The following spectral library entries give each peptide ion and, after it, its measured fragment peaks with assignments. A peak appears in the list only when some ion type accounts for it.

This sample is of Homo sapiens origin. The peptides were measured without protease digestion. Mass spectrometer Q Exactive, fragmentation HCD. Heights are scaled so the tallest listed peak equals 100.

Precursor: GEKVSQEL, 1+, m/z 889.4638
[72.082]=21 "imm. V"
[84.045]=6 "imm. E-H2O"
[84.082]=21 "imm. K-NH3"
[86.097]=8 "imm. L/I"
[102.055]=6 "imm. E"
[216.099]=7 "int(SQ)"
[315.166]=28 "b3"
[345.142]=6 "int(SQE)"
[396.223]=29 "b4-H2O"
[414.234]=100 "b4"
[476.231]=6 "y4"
[501.268]=22 "b5"
[611.307]=7 "b6-H2O"
[629.323]=44 "b6"
[703.400]=23 "y6"
[741.351]=6 "b7-NH3"
[758.367]=42 "b7"
[871.450]=28 "precursor-H2O"
[872.436]=19 "precursor-NH3"
Confidence in the match: 0.99

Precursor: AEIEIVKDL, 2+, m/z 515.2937
[72.081]=15 "imm. V"
[84.045]=5 "imm. E-H2O"
[84.081]=20 "imm. K-NH3"
[86.097]=100 "imm. L/I"
[102.055]=12 "imm. E"
[132.102]=25 "y1"
[173.092]=42 "a2"
[201.087]=48 "b2"
[215.139]=12 "int(EI-CO)"
[228.170]=9 "int(VK)"
[243.134]=21 "int(EI)"
[314.171]=6 "b3"
[356.218]=5 "int(IEI)"
[375.224]=21 "y3"
[443.212]=5 "b4"
[474.292]=11 "y4"
[587.376]=12 "y5"
[698.407]=8 "y6-H2O"
[716.418]=15 "y6"
[829.502]=13 "y7"
[898.487]=5 "b8"
Confidence in the match: 0.99

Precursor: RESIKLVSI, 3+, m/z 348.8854
[84.045]=8 "imm. E-H2O"
[84.081]=9 "imm. K-NH3"
[86.097]=100 "imm. L/I"
[102.055]=5 "imm. E"
[132.102]=22 "y1"
[219.134]=5 "y2"
[355.221]=11 "b6-H2O++"
[364.227]=5 "b6++"
[413.761]=7 "b7++"
[448.270]=8 "b8-H2O++"
[486.266]=6 "b4"
[614.362]=7 "b5"
Confidence in the match: 0.99

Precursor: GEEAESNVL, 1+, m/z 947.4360
[86.097]=43 "imm. L/I"
[187.071]=49 "b2"
[301.151]=41 "int(SNV)"
[312.121]=25 "int(EEA-H2O)"
[316.114]=36 "b3"
[330.130]=27 "int(EEA)"
[331.125]=22 "int(ESN)"
[387.149]=23 "b4"
[430.193]=26 "int(ESNV)"
[516.193]=36 "b5"
[561.293]=100 "y5"
[699.257]=22 "b7-H2O"
[700.247]=36 "b7-NH3"
[717.266]=27 "b7"
[798.321]=35 "b8-H2O"
[799.313]=86 "b8-NH3"
[816.329]=92 "b8"
Confidence in the match: 0.99

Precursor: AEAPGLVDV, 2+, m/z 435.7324
[70.066]=59 "imm. P"
[72.082]=100 "imm. V"
[86.097]=78 "imm. L/I"
[102.055]=10 "imm. E"
[118.086]=51 "y1"
[155.081]=24 "int(PG)"
[169.097]=8 "int(AP)"
[173.092]=34 "a2"
[201.087]=50 "b2"
[215.103]=26 "y2-H2O"
[226.119]=7 "int(APG)"
[233.113]=59 "y2"
[268.166]=26 "int(PGL)"
[272.124]=32 "b3"
[314.171]=11 "y3-H2O"
[339.202]=11 "int(APGL)"
[367.233]=12 "int(PGLV)"
[385.205]=10 "int(GLVD)"
[426.196]=7 "b5"
[482.262]=30 "int(PGLVD)"
[539.281]=23 "b6"
Confidence in the match: 0.98